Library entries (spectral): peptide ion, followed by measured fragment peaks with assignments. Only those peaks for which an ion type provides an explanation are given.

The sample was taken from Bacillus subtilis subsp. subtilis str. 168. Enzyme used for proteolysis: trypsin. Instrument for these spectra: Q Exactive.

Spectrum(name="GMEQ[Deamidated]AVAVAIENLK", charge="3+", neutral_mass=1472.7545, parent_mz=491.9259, peak_list=[(102.055,95,"immonium E"),(129.102,150,"y(1)-H2O"),(143.118,433,"internal AV-CO"),(157.133,283,"internal AI-CO"),(161.074,456,"a(2)"),(171.112,205,"internal AV"),(185.128,59,"internal AI"),(189.069,176,"b(2)"),(242.150,85,"internal AVA"),(244.094,147,"internal EN"),(259.093,145,"internal EQ[Deamidated]"),(260.197,172,"y(2)"),(261.090,60,"internal ME"),(312.117,116,"internal EQ[Deamidated]A-H2O"),(318.110,93,"b(3)"),(330.128,231,"internal EQ[Deamidated]A"),(357.174,61,"internal IEN"),(374.241,217,"y(3)"),(428.214,144,"internal AIEN"),(447.150,70,"b(4)"),(485.271,169,"y(4)-H2O"),(503.281,560,"y(4)"),(518.191,70,"b(5)"),(616.369,513,"y(5)"),(617.261,165,"b(6)"),(687.407,999,"y(6)"),(688.291,133,"b(7)"),(786.467,141,"y(7)"),(857.505,179,"y(8)")])
Assignment confidence: firm

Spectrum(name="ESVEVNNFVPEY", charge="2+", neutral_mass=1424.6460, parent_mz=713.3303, peak_list=[(120.082,120,"immonium F"),(136.076,168,"immonium Y"),(182.082,192,"y(1)"),(199.075,19,"b(2)-H2O"),(199.109,436,"internal PE-CO"),(227.103,999,"internal PE"),(229.095,27,"internal NN"),(229.119,51,"internal VE"),(293.114,260,"y(2)-H2O"),(298.140,85,"b(3)-H2O"),(311.125,95,"y(2)"),(343.162,39,"internal EVN"),(376.164,58,"internal NNF"),(390.168,38,"y(3)-H2O"),(408.178,920,"y(3)"),(445.196,55,"b(4)"),(475.234,59,"internal VNNF"),(507.254,21,"y(4)"),(526.257,37,"b(5)-H2O"),(754.340,21,"b(7)-H2O"),(772.352,39,"b(7)"),(901.401,48,"b(8)-H2O"),(919.415,22,"b(8)")])
Assignment confidence: firm